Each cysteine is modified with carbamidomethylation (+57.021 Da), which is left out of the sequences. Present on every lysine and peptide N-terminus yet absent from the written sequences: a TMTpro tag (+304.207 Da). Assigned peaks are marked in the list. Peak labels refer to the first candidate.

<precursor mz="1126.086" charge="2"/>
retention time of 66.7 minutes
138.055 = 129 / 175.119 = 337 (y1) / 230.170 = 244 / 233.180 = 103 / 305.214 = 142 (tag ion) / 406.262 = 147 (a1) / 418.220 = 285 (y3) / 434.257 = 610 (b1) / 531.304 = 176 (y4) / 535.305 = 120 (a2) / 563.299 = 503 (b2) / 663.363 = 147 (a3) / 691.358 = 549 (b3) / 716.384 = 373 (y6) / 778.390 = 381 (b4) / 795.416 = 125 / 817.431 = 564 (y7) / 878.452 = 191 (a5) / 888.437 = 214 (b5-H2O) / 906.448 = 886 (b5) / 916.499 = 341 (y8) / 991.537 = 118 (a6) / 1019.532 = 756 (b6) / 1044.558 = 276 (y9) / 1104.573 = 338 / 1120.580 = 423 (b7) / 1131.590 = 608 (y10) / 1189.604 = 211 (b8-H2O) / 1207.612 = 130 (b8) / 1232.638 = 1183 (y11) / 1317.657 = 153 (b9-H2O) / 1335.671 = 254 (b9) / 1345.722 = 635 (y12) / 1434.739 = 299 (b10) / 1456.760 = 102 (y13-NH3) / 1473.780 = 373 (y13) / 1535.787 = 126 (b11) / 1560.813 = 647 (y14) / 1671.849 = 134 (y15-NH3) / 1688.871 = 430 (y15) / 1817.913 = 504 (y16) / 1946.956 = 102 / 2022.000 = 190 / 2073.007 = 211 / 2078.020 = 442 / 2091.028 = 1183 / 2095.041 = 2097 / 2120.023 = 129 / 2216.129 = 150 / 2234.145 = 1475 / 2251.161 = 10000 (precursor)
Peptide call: EEQSQITSQVTGQIGWR
Reliability: confident
Alternatives: none
PTMs: only the fixed ones
Formula: C90[13C]7H156N26[15N]2O33
Explained intensity: 77%
Bonds covered: 14 of 16
Protein match: AP-2 complex subunit mu (Ap2m1, P84092)
Protein positions: 146-162
Organism: Rattus norvegicus
Precursor neutral mass: 2250.157 Da

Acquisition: The sample under study is from Rattus norvegicus. Sample conditions: material: hippocampus; time: young adult (8 weeks old at start); tmt mix: ethanol gavage and water gavage rats; fraction: 20. The proteins had been digested by trypsin. Analysis was carried out on Q Exactive HF.